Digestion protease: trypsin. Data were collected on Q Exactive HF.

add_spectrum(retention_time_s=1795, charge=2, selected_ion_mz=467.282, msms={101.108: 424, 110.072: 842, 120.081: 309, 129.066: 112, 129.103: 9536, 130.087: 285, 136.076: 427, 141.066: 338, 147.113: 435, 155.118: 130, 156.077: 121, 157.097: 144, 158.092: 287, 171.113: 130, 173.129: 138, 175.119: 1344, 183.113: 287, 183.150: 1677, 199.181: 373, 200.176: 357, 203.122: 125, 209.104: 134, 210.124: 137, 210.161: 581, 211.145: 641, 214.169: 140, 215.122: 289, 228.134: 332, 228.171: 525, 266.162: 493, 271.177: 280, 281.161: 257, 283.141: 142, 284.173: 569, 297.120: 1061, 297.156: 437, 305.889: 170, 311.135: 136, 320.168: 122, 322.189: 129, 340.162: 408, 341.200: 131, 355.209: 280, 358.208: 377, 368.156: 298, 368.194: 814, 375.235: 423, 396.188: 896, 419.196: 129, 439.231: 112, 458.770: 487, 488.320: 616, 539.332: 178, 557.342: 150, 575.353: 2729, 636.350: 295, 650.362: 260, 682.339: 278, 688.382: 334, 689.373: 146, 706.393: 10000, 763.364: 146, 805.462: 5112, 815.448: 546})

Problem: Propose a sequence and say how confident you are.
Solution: KVMSISIR
Conf.: 0.99

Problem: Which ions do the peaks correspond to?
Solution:
- a1, 101.11
- y1-17, 158.09
- y1, 175.12
- a2, 200.18
- b2-18, 210.16
- b2-17, 211.15
- b2, 228.17
- y2-17, 271.18
- b3-18, 341.20
- y3-17, 358.21
- y3, 375.24
- internal MSIS, 419.20
- precursor-17^2, 458.77
- y4, 488.32
- y5-18, 557.34
- y5, 575.35
- y6-18, 688.38
- y6-17, 689.37
- y6, 706.39
- y7, 805.46

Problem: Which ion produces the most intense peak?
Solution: The ion observed at m/z 706.393 is y6. It represents the last 6 residues (MSISIR), charge 1+.

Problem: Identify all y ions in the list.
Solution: y1, y3, y4, y5, y6 and y7.

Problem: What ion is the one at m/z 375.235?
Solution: The peak at m/z 375.235 is assigned to y3, which represents the last 3 residues (SIR), charge 1+.

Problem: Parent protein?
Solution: Macrophage colony-stimulating factor 1 receptor (CSF1R, P07333), residues 185 to 192.